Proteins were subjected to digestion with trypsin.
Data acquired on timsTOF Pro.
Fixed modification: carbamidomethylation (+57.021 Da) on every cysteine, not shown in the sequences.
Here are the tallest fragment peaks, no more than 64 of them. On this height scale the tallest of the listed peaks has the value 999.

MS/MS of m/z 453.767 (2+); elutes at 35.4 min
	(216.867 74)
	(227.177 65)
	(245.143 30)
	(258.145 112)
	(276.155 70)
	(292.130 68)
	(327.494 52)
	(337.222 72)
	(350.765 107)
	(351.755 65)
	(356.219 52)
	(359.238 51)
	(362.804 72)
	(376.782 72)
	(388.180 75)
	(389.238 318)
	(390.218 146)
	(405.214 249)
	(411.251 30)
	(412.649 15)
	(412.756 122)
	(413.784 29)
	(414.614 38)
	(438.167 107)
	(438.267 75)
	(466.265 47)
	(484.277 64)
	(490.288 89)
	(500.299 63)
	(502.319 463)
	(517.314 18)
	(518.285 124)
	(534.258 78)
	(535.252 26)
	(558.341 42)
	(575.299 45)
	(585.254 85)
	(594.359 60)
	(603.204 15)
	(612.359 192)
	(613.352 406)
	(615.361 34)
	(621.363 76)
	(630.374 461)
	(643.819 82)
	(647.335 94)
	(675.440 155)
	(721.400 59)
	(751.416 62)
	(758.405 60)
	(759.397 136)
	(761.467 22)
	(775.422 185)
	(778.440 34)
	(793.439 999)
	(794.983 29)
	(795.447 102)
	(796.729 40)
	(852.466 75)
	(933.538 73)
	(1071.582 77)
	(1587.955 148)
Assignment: IYQILEK - 0.99
Modified residues: none; Calculated mass: 905.5222 Da; Explained intensity: 55%; Bonds covered: 5 of 6; Order not fixed by the main ion series: E6-K7
Labelled peaks: 793.439 -> y6, 502.319 -> y4, 630.374 -> y5, 613.352 -> y5-NH3, 389.238 -> y3, 405.214 -> b3, 612.359 -> y5-H2O, 775.422 -> y6-H2O, 518.285 -> b4, 258.145 -> y2-H2O, 388.180 -> b3-NH3, 276.155 -> y2, 292.130 -> int. YQ, 484.277 -> int. QILE, 356.219 -> int. ILE